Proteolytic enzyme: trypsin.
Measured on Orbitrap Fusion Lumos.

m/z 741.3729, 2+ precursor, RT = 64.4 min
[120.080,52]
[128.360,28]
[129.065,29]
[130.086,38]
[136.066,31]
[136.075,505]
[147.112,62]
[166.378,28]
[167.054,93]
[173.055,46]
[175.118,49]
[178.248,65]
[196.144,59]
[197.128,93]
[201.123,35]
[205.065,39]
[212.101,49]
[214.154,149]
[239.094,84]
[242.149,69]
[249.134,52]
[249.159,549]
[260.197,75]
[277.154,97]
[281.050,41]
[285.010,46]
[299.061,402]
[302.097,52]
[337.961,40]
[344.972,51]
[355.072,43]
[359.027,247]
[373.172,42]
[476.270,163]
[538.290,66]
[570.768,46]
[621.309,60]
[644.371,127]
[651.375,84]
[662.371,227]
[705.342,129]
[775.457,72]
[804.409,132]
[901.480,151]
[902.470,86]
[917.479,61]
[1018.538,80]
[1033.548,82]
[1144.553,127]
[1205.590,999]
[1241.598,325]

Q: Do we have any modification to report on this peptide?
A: No modifications to list.

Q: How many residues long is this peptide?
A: A total of 13 residues.

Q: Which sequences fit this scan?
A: YLGDEEISVSELK
Reliability: 99%

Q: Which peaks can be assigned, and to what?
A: y1 +K 147.112 | y2 +L 260.197 | y4 +SE 476.270 | y6 +SV 662.371 | y7 +I 775.457 | y9 +EE 1033.548 | y11 +GD 1205.590 | b2 +YL 277.154 | y1-17 130.086 | a2 249.159 | int(GD) 173.055 | int(IS) 201.123 | int(GDE) 302.097 | immonium Y 136.075

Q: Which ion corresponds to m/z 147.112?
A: mz=147.112; ion=y1; description=the last residue (K), charge 1+

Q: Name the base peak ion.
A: m/z 1205.590 corresponds to y11, i.e. the last 11 residues (GDEEISVSELK), charge 1+.